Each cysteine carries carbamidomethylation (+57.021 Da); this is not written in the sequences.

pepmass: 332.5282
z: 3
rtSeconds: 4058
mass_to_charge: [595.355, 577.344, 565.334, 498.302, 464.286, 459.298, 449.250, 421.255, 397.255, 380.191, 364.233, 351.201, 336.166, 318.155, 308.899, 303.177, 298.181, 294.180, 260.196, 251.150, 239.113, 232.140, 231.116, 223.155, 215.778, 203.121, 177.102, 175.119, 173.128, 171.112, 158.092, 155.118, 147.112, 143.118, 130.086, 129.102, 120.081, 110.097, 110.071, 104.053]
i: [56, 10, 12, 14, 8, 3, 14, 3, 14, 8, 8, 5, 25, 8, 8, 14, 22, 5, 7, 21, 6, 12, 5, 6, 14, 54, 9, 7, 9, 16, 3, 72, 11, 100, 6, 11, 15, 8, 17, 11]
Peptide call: GLVMPTHIK
Estimated probability: 0.99
Theoretical neutral mass: 994.5634 Da | Matched intensity: 66% | Order not shown by the fragments: G1-L2, V3-M4
Labelled peaks: 143.118 [a2] | 595.355 [y5] | 203.121 [VM-CO internal] | 336.166 [PTH internal] | 298.181 [y5++] | 251.150 [HI internal] | 110.071 [immonium H] | 171.112 [b2] | 397.255 [y3] | 498.302 [y4] | 449.250 [PTHI internal] | 104.053 [immonium M] | 129.102 [y1-H2O] | 147.112 [y1] | 577.344 [y5-H2O] | 318.155 [PTH-H2O internal] | 260.196 [y2] | 223.155 [HI-CO internal] | 130.086 [y1-NH3] | 239.113 [TH internal] | 231.116 [VM internal]

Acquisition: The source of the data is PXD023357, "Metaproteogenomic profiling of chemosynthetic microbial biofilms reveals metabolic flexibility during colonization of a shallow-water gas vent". The sample: organism: microbial mat metagenome (Epsilon- and Gammaproteobacteria); material: filamentous microbial biofilm; setting: shallow-water marine gas vent, about 3 m depth; extract: total protein, Laemmli buffer and urea, in-gel trypsin digest; method: label-free nanoLC-MS/MS, C18, Q Exactive HF, data-dependent acquisition. For digestion, trypsin was used.